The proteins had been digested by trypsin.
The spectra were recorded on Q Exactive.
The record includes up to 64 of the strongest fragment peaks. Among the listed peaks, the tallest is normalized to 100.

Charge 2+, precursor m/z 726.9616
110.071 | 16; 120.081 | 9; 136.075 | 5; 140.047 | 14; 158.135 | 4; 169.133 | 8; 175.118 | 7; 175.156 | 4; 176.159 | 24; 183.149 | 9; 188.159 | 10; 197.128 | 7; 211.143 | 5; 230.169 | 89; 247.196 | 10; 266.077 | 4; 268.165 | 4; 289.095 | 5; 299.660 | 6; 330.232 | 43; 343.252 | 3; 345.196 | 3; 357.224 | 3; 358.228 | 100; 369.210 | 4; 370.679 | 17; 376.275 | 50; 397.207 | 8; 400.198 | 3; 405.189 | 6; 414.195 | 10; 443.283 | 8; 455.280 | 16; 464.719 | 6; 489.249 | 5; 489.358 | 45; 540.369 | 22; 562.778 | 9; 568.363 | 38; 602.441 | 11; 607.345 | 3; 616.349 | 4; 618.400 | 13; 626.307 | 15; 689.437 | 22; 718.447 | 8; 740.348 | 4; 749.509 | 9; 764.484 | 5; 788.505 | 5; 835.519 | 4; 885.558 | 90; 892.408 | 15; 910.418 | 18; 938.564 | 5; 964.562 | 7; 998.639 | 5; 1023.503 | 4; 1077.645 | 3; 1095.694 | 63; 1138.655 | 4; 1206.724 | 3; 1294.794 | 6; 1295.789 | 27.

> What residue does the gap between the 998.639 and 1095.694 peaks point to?
With a residue mass of 97.053, proline (P) matches the gap of 97.055.

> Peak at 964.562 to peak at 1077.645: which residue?
The distance between the peaks is 113.083, which fits the residue mass of leucine or isoleucine (L/I), 113.084.

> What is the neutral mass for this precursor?
1451.909 Da, from (m/z − 1.00728) × 2.

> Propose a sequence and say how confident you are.
(tmt)-QPIPVAELK(tmt)
Confidence: 0.99

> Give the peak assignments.
376.275  y1
489.358  y2
618.400  y3
689.437  y4
788.505  y5
885.558  y6
443.283  y6²⁺
998.639  y7
1095.694  y8
358.228  b1
455.280  b2
568.363  b3
764.484  b5
835.519  b6
964.562  b7
1077.645  b8
330.232  a1
540.369  a3
718.447  precursor-NH3²⁺
169.133  PV-CO internal
183.149  PI-CO internal
197.128  PV internal
211.143  PI internal
268.165  PVA internal
397.207  PVAE internal
607.345  PIPVAE internal
230.169  cleaved tag

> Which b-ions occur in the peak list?
b1, b2, b3, b5, b6, b7 and b8.

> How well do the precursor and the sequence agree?
Calculated m/z 726.9631 implies an error of -2.1 ppm.

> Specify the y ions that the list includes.
y1, y2, y3, y4, y5, y6, y7 and y8.

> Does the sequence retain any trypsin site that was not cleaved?
The peptide contains none.